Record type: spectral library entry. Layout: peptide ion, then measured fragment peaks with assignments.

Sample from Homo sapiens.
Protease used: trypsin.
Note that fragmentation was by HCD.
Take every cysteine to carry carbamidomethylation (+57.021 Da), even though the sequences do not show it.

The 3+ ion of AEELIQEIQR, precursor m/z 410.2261
120.082 / 9
129.067 / 7
129.103 / 11
130.087 / 7
136.077 / 3
147.114 / 4
155.083 / 9
157.134 / 4
158.093 / 3 <y1-NH3>
159.114 / 3
173.093 / 32 <a2>
175.120 / 33 <y1>
185.131 / 3
185.166 / 4
197.130 / 13
199.183 / 3
201.089 / 69 <b2>
208.636 / 3 <y3 2+>
215.141 / 12 <internal EL-CO>
225.125 / 3 <internal EL-H2O>
240.100 / 3 <internal QE-H2O>
241.083 / 10 <internal EE-H2O>
242.151 / 7 <internal IQ>
243.135 / 11 <internal EL>
252.625 / 3
258.110 / 4 <internal QE>
259.094 / 3 <internal EE>
264.657 / 2
268.142 / 4
269.127 / 4
286.153 / 28 <y2-NH3>
295.014 / 68
302.138 / 3 <a3>
303.180 / 55 <y2>
305.994 / 41
306.026 / 3
312.120 / 3 <b3-H2O>
328.182 / 21 <y5-H2O 2+>
330.132 / 93 <b3>
337.023 / 12
353.185 / 3
354.170 / 8 <internal EEL-H2O>
372.181 / 8 <internal EEL>
397.213 / 3
398.192 / 3
399.241 / 3 <y3-NH3>
405.696 / 3
415.224 / 14 <a4>
416.266 / 57 <y3>
425.206 / 4 <b4-H2O>
439.261 / 2
443.217 / 65 <b4>
475.739 / 2
476.243 / 3
484.248 / 7
508.290 / 3
527.299 / 11 <y4-H2O>
545.309 / 100 <y4>
556.303 / 7 <b5>
638.330 / 17
655.355 / 8 <y5-H2O>
656.342 / 55 <y5-NH3>
673.366 / 46 <y5>
786.452 / 8 <y6>
Confidence: 99%

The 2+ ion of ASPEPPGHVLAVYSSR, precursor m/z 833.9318
110.072 / 1 <imm H>
129.103 / 1
175.120 / 2 <y1>
199.108 / 4 <internal PE-CO>
227.103 / 12 <internal PE>
238.119 / 3 <b3-H2O>
256.130 / 2 <b3>
314.135 / 1 <internal SPE>
324.156 / 3 <internal PEP>
349.183 / 1 <y3>
357.178 / 1 <a4>
367.162 / 1 <b4-H2O>
385.172 / 3 <b4>
389.194 / 1 <internal PPGH>
444.312 / 1
488.263 / 1 <internal PPGHV>
512.248 / 2 <y4>
593.323 / 6 <y11 2+>
598.314 / 1
611.317 / 1 <y5>
611.374 / 1
632.845 / 1 <y12-H2O 2+>
641.850 / 100 <y12 2+>
682.352 / 2 <y6>
697.366 / 2 <y13-H2O 2+>
736.887 / 3
754.898 / 7 <y14 2+>
795.438 / 5 <y7>
798.414 / 2 <y15 2+>
824.928 / 3 <parent-H2O 2+>
894.508 / 4 <y8>
1031.566 / 2 <y9>
1088.589 / 3 <y10>
1185.644 / 10 <y11>
1282.694 / 17 <y12>
1411.734 / 2 <y13>
Confidence: 99%

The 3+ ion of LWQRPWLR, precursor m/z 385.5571
112.087 / 4 <imm R-NH3>
113.108 / 5
115.087 / 3
116.071 / 3
130.065 / 8
132.081 / 14
141.102 / 36
157.108 / 3 <y1-H2O>
158.093 / 6 <y1-NH3>
159.092 / 31 <imm W>
170.060 / 26
175.119 / 41 <y1>
187.086 / 14
204.113 / 2
225.043 / 4
226.154 / 3
227.104 / 3
227.154 / 4
244.165 / 9
250.129 / 3
251.113 / 4
255.147 / 3
256.144 / 3 <internal PW-CO>
267.157 / 4
268.140 / 12
271.176 / 2 <y2-NH3>
272.175 / 18 <a2>
284.139 / 7 <internal PW>
285.167 / 7 <internal QR>
286.171 / 9 <y4 2+>
288.202 / 6 <y2>
298.119 / 4
300.170 / 5 <b2>
340.186 / 3
357.250 / 3
364.222 / 6 <y5 2+>
376.703 / 3
410.731 / 6
419.245 / 18
419.740 / 25 <y6-NH3 2+>
428.251 / 77 <y6 2+>
437.193 / 2
471.245 / 7 <internal WQR>
474.282 / 4 <y3>
495.754 / 3
503.771 / 4
504.266 / 12
512.777 / 6 <y7-NH3 2+>
521.290 / 100 <y7 2+>
540.303 / 2
554.310 / 4 <y4-NH3>
568.299 / 4 <internal WQRP>
571.334 / 49 <y4>
583.343 / 10
653.388 / 8 <a5>
668.391 / 2
681.382 / 6 <b5>
710.408 / 7 <y5-NH3>
754.380 / 3
821.442 / 3
838.466 / 4 <y6-NH3>
839.466 / 11 <a6>
867.463 / 6 <b6>
885.481 / 3
Confidence: 99%